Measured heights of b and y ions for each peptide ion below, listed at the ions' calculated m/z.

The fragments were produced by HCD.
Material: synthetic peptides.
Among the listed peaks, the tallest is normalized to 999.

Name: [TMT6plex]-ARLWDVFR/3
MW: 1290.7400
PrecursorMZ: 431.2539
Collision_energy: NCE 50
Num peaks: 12
175.119 999 y1
229.158 372 b2 2+
285.700 34 b3 2+
301.207 390 b1
322.187 220 y2
378.740 51 b4 2+
421.256 372 y3
436.253 135 b5 2+
457.308 34 b2
536.283 135 y4
722.362 51 y5
835.446 34 y6

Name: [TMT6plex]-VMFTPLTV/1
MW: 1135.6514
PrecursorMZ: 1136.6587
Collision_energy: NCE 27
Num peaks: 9
329.239 120 b1
429.271 80 y4
460.279 170 b2
530.318 30 y5
607.348 320 b3
708.395 999 b4
808.427 20 y7
918.532 170 b6
1019.580 170 b7

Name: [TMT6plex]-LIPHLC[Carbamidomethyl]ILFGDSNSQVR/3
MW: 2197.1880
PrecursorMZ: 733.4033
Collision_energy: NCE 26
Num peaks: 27
175.119 70 y1
343.254 70 b1
345.729 659 b4 2+
402.271 280 b5 2+
456.338 380 b2
482.286 999 b6 2+
489.278 20 y4
538.828 509 b7 2+
553.391 80 b3
595.370 300 b8 2+
603.321 40 y5
668.904 70 b9 2+
690.353 180 y6
690.450 250 b4
697.415 30 b10 2+
754.928 40 b11 2+
803.534 90 b5
805.380 90 y7
862.401 539 y8
871.936 30 y15 2+
963.565 20 b6
1009.470 769 y9
1076.649 20 b7
1122.554 500 y10
1235.638 170 y11
1395.669 240 y12
1508.753 40 y13

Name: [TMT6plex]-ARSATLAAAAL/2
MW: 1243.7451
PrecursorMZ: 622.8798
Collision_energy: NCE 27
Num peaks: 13
132.102 30 y1
203.139 120 y2
274.176 30 y3
345.213 10 y4
415.258 20 b6 2+
450.777 60 b7 2+
486.295 280 b8 2+
521.814 839 b9 2+
557.333 999 b10 2+
615.378 10 b4
900.546 20 b7
971.584 30 b8
1042.621 40 b9

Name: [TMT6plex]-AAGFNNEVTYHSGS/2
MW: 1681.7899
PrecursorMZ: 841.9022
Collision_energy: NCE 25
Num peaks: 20
301.207 60 b1
372.244 40 b2
387.162 669 y4
429.266 20 b3
550.226 200 y5
576.334 30 b4
651.273 240 y6
690.377 40 b5
717.354 999 b11 2+
750.342 70 y7
760.870 989 b12 2+
789.381 350 b13 2+
804.420 50 b6
879.384 20 y8
933.463 140 b7
1032.531 250 b8
1133.579 210 b9
1296.642 270 b10
1311.560 10 y12
1382.597 10 y13

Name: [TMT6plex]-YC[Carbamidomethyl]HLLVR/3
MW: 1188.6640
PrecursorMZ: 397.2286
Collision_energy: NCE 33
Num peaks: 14
175.119 380 y1
274.187 220 y2
319.211 90 y5 2+
345.665 340 b3 2+
387.271 999 y3
393.234 320 b1
399.226 40 y6 2+
402.207 90 b4 2+
458.749 20 b5 2+
500.355 749 y4
553.264 679 b2
637.414 70 y5
690.323 250 b3
797.445 30 y6

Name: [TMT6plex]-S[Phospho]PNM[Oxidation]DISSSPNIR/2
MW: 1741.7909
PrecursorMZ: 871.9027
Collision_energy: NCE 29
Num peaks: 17
175.119 200 y1
288.203 40 y2
397.169 999 b1
499.299 180 y4
586.331 100 y5
608.264 70 b3
673.363 90 y6
673.822 30 y12 2+
755.300 20 b4
760.395 170 y7
870.327 150 b5
873.479 480 y8
983.411 50 b6
988.506 90 y9
1135.541 20 y10
1249.584 10 y11
1346.637 300 y12

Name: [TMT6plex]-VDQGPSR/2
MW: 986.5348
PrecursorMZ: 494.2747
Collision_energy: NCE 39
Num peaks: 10
175.119 679 y1
329.239 100 b1
359.204 60 y3
416.225 130 y4
444.266 999 b2
544.284 979 y5
572.324 200 b3
629.346 599 b4
659.311 180 y6
813.430 200 b6

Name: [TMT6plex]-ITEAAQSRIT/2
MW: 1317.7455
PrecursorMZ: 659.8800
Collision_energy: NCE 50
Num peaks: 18
120.066 70 y1
233.150 120 y2
343.254 749 b1
389.251 50 y3
444.302 330 b2
476.283 60 y4
543.809 10 b8 2+
573.345 999 b3
600.351 30 b9 2+
604.341 20 y5
644.382 879 b4
675.378 30 y6
715.419 290 b5
746.416 80 y7
843.477 80 b6
875.458 50 y8
930.509 50 b7
976.506 40 y9